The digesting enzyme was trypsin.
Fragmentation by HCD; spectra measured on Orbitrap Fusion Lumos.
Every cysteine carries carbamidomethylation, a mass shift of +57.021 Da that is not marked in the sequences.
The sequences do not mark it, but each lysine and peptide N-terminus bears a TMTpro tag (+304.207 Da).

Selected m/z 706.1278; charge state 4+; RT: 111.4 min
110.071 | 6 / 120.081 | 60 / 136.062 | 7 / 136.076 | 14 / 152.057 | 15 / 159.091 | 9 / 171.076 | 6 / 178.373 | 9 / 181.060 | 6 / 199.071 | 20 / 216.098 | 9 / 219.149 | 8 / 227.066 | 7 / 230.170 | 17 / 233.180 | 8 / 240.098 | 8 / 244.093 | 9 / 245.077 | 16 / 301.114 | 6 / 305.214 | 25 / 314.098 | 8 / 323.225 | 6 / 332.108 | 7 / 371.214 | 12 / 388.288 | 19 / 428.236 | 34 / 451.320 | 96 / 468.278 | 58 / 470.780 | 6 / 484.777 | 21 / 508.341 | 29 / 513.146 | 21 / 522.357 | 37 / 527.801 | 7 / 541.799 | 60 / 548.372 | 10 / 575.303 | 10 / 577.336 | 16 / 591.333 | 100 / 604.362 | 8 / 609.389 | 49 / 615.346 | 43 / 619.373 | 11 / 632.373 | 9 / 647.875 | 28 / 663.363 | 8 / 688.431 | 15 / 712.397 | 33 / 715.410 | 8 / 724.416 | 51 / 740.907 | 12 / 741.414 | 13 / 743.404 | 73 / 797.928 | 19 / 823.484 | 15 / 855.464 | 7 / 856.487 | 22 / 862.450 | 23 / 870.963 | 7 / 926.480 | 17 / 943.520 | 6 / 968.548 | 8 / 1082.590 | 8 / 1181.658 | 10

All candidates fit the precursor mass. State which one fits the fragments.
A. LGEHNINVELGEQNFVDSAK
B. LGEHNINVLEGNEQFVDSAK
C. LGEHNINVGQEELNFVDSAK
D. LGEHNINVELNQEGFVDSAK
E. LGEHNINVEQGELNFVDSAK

B, namely LGEHNINVLEGNEQFVDSAK.

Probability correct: 99%
Ion assignments: imm. H = 110.071 | imm. F = 120.081 | NE-CO internal = 216.098 | NE internal = 244.093 | EGN internal = 301.114 | cleaved tag = 305.214 | b4^2 = 371.214 | b5^2 = 428.236 | y1 = 451.320 | b6^2 = 484.777 | y2 = 522.357 | b7^2 = 541.799 | b8^2 = 591.333 | b3 = 604.362 | y3 = 609.389 | b9^2 = 647.875 | b10^2 = 712.397 | y4 = 724.416 | b11^2 = 740.907 | b4 = 741.414 | b12^2 = 797.928 | y5 = 823.484 | b5 = 855.464 | b13^2 = 862.450 | b14^2 = 926.480 | b6 = 968.548 | b7 = 1082.590 | b8 = 1181.658